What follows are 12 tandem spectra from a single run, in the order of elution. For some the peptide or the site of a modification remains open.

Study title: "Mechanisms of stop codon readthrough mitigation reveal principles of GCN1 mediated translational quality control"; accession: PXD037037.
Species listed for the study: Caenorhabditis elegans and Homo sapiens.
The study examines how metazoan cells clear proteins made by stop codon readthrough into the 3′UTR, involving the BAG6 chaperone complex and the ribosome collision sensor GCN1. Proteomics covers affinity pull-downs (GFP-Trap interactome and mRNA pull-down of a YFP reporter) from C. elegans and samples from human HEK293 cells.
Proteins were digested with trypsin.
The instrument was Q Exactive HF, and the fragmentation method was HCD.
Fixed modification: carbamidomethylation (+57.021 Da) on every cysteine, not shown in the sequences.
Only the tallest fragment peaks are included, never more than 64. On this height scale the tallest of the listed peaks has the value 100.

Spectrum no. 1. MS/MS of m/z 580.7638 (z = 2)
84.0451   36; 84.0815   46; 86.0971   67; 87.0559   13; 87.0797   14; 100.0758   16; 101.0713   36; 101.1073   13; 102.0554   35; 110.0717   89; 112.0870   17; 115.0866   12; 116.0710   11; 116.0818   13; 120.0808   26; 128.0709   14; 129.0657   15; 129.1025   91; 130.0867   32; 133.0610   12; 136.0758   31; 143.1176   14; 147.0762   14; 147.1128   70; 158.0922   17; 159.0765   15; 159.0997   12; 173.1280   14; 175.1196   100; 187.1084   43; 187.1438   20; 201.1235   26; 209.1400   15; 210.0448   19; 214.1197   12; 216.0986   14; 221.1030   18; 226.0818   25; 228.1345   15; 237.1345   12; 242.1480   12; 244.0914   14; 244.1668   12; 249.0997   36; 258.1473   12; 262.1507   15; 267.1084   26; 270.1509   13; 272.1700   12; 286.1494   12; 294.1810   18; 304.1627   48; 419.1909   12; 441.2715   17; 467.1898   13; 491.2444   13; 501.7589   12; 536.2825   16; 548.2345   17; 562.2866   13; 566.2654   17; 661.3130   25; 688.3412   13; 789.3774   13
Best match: ENQQLEDER - very likely, 95%
Molecular formula: C45H73N15O21
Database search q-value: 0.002
Measured neutral mass: 1159.513 Da
Peaks accounted for:
  84.05 immonium E-H2O
  86.10 immonium L/I
  87.06 immonium N
  101.07 immonium Q
  102.06 a1
  112.09 immonium R-NH3
  158.09 y1-NH3
  175.12 y1
  216.10 a2
  226.08 b2-H2O
  244.09 b2
  286.15 y2-H2O
  304.16 y2
  419.19 y3
  548.23 y4
  661.31 y5
  789.38 y6

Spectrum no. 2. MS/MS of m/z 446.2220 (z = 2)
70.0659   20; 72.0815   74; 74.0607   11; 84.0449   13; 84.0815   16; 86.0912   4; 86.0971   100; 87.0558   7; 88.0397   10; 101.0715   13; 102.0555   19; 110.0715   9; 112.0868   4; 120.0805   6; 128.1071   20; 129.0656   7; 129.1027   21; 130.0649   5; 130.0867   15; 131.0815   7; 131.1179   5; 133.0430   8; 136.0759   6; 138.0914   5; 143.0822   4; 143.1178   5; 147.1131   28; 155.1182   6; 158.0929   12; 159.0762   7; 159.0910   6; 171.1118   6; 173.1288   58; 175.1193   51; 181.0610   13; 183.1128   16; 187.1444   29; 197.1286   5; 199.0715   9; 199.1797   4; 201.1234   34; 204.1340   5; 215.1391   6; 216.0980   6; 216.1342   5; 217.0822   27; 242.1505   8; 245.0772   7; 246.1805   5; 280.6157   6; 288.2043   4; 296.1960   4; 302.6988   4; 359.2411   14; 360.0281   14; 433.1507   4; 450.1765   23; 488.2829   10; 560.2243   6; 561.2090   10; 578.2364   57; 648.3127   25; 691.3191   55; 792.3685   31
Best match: VTIQCDR - very likely, 90%
Molecular formula: C35H62N12O13S
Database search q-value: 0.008
Measured neutral mass: 890.429 Da
Peaks accounted for:
  72.08 immonium V
  74.06 immonium T
  84.04 immonium Q-NH3
  86.10 immonium L/I
  88.04 immonium D
  101.07 immonium Q
  112.09 immonium R-NH3
  133.04 immonium C(cam)
  158.09 y1-NH3
  173.13 a2
  175.12 y1
  183.11 b2-H2O
  187.14 TI-CO internal
  197.13 TI-H2O internal
  201.12 b2
  215.14 TI internal
  242.15 IQ internal
  280.62 y4-H2O++
  296.20 b3-H2O
  433.15 y3-NH3
  450.18 y3
  560.22 y4-H2O
  561.21 y4-NH3
  578.24 y4
  691.32 y5
  792.37 y6

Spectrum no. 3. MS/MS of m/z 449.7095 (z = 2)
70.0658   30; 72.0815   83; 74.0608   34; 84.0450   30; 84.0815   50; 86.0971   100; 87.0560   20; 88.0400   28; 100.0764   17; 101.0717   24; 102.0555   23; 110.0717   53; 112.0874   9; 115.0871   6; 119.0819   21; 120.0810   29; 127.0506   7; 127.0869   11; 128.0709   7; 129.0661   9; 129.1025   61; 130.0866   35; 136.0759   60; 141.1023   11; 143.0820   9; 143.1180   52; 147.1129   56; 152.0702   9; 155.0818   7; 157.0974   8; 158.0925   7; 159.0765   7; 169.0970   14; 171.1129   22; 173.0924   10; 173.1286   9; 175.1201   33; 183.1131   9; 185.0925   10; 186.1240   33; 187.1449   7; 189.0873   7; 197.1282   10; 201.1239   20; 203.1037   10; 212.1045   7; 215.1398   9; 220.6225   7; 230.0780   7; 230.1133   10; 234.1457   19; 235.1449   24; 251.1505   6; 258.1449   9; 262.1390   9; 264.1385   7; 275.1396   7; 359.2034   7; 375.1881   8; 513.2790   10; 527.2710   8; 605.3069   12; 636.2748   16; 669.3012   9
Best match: no peptide assigned
Measured neutral mass: 897.404 Da

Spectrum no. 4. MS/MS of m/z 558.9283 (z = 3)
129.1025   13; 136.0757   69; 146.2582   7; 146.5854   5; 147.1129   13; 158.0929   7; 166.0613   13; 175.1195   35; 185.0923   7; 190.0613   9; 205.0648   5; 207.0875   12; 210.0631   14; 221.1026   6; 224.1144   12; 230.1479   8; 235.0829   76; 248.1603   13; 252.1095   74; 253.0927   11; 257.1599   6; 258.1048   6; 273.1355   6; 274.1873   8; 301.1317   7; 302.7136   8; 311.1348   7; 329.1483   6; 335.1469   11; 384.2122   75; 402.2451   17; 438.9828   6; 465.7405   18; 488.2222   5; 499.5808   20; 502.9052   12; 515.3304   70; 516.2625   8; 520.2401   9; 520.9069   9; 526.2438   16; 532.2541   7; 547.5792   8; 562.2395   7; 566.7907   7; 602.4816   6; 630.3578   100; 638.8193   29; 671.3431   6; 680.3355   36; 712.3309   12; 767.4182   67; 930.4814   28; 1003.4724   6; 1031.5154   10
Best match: no confident match
Measured neutral mass: 1673.763 Da

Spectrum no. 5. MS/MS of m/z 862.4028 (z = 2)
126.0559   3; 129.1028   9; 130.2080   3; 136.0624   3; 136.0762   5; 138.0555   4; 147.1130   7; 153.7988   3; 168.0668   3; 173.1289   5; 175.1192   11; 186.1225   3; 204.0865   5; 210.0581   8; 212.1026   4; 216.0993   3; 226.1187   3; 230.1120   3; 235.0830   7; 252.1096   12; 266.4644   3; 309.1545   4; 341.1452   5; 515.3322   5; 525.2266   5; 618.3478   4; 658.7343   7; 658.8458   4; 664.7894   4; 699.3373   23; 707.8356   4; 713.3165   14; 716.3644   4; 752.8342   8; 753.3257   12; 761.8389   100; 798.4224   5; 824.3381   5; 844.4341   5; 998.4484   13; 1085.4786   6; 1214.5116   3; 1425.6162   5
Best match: no peptide assigned
Measured neutral mass: 1722.791 Da

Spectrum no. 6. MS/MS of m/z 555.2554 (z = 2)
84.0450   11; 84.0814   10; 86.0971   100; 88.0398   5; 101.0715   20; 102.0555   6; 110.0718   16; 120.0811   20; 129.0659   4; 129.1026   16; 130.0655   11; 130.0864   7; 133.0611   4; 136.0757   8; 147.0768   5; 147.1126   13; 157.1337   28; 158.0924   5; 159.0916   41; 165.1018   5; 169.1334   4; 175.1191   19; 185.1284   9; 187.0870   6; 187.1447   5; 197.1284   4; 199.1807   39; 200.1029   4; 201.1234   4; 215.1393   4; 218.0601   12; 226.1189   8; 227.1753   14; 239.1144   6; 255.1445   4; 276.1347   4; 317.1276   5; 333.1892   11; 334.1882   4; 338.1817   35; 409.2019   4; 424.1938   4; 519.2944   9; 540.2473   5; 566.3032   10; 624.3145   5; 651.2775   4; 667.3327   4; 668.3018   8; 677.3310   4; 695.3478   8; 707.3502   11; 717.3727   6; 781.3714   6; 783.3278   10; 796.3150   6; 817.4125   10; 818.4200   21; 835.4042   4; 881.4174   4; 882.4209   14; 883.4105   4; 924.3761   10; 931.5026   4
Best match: unknown
Measured neutral mass: 1108.496 Da
A peptide near this m/z would explain some peaks: VTHTGQAWDQSDYR/3 at m/z 555.25, with y1 175.12, b2 201.12, b3 338.18, b6 624.31, y5 668.30, b7 695.35, y6 783.33

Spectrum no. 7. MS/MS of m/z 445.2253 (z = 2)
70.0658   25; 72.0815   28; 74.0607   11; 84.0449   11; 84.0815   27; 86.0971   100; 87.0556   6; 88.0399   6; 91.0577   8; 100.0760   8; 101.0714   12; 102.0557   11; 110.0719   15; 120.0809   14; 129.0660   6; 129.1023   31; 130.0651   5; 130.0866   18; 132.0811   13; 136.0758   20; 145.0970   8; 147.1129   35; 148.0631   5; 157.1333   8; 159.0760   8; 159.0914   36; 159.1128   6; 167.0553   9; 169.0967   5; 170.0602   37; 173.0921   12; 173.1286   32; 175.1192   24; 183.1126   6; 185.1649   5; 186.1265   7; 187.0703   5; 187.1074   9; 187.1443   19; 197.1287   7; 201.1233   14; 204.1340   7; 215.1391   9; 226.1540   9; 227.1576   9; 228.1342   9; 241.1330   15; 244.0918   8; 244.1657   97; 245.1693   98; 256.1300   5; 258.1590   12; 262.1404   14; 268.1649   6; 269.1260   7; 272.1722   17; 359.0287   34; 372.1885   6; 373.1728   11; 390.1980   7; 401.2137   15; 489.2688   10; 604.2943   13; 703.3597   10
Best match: WVDVQDK - near certain, 98%
Molecular formula: C40H60N10O13
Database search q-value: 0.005
Measured neutral mass: 888.436 Da
Peaks accounted for:
  72.08 immonium V
  84.04 immonium Q-NH3
  84.08 immonium K-NH3
  88.04 immonium D
  101.07 immonium Q
  129.10 y1-H2O
  130.09 y1-NH3
  147.11 y1
  159.09 immonium W
  258.16 a2
  262.14 y2
  372.19 y3-H2O
  373.17 y3-NH3
  390.20 y3
  489.27 y4
  604.29 y5
  703.36 y6

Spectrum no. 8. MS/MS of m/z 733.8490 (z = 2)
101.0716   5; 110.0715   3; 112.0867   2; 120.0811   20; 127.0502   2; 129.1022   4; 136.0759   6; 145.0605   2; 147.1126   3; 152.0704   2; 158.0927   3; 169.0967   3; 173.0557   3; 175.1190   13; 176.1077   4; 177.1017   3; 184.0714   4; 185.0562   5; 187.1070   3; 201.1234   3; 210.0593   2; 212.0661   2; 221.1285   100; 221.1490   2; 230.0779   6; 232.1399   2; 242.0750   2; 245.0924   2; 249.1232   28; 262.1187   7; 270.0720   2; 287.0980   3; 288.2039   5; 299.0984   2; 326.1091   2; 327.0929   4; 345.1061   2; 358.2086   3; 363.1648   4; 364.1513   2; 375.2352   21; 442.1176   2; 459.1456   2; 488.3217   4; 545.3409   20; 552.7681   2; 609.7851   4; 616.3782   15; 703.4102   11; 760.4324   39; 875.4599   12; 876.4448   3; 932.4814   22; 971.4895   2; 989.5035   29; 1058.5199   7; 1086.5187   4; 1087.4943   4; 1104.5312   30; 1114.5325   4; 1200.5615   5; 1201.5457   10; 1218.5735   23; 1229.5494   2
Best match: no confident match
Measured neutral mass: 1465.683 Da

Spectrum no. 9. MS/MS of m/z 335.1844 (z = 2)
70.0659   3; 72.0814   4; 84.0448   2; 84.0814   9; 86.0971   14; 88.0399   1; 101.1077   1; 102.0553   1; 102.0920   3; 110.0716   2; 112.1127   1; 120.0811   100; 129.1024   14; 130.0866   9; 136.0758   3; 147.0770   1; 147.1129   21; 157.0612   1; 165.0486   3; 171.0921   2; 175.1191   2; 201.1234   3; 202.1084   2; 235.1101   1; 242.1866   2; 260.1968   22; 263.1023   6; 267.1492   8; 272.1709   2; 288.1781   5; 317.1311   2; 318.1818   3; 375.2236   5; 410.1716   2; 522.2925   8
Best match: unknown
Measured neutral mass: 668.354 Da

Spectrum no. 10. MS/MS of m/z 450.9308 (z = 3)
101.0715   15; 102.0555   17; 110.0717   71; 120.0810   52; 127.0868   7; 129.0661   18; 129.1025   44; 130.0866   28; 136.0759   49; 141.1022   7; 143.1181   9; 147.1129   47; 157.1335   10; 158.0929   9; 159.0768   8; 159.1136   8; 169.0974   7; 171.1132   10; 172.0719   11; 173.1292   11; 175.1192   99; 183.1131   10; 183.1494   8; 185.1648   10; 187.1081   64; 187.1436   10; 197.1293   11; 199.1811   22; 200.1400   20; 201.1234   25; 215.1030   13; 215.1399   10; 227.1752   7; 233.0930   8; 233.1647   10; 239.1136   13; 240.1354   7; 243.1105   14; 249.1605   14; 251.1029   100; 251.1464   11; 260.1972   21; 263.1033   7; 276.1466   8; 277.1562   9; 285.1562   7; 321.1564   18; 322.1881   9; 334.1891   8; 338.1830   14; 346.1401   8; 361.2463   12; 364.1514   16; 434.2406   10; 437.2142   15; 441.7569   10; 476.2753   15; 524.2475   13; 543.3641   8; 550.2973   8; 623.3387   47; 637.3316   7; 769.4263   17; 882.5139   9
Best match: AGNILLSDHAIVK - likely, 80%; else another sequence or form - long shot, 20%
Measured neutral mass: 1349.771 Da
Peaks accounted for:
  101.07 a2
  110.07 immonium H
  129.07 b2
  129.10 y1-H2O
  130.09 y1-NH3
  147.11 y1
  243.11 b3
  338.18 b4-H2O
  441.76 y8++
  769.43 y7
  882.51 y8

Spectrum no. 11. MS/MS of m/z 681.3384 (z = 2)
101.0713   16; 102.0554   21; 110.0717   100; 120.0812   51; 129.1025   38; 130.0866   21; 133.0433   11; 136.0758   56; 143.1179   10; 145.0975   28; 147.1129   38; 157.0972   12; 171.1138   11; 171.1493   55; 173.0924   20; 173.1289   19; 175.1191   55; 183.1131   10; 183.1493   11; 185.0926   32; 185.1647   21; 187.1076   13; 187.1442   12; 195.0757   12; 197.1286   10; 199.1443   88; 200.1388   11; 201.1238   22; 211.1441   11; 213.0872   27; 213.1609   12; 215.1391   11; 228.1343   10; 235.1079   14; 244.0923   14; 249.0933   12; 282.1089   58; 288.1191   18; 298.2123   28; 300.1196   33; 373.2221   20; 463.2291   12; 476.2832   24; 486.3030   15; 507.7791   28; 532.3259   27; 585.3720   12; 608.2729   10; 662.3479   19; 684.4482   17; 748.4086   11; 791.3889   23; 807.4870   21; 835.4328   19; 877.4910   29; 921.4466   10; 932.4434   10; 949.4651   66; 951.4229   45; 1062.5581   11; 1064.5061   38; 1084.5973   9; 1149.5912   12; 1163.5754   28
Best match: DPSINSSEPLFR - very likely, 95%
Molecular formula: C59H92N16O21
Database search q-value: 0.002
Measured neutral mass: 1360.662 Da
Peaks accounted for:
  102.06 immonium E
  120.08 immonium F
  175.12 y1
  185.09 a2
  195.08 b2-H2O
  213.09 b2
  282.11 b3-H2O
  300.12 b3
  532.33 y4
  835.43 y7
  932.44 y8-NH3
  1062.56 y9
  1149.59 y10
Likely co-fragmented peptide: VVVLCEADSLTR/2 at m/z 681.36, with b2 199.14, b3 298.21, y4 476.28, y6 662.35, y7 791.39, y8 951.42, y9 1064.51, y10 1163.58

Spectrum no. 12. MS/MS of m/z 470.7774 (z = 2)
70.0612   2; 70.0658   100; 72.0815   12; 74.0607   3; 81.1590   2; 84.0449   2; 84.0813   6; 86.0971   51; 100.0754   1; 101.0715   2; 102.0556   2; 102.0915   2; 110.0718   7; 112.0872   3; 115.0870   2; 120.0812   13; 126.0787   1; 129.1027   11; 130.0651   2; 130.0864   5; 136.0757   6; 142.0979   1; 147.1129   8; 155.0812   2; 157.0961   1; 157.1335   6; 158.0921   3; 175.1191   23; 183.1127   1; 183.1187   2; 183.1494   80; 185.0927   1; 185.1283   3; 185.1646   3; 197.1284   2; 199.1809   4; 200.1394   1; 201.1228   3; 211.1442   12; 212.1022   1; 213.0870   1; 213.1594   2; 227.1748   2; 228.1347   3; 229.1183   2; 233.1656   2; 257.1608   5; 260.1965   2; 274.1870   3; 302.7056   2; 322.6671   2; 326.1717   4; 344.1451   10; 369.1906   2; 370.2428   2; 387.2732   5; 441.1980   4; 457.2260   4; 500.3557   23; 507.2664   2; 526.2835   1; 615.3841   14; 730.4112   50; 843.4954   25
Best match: none found
Measured neutral mass: 939.540 Da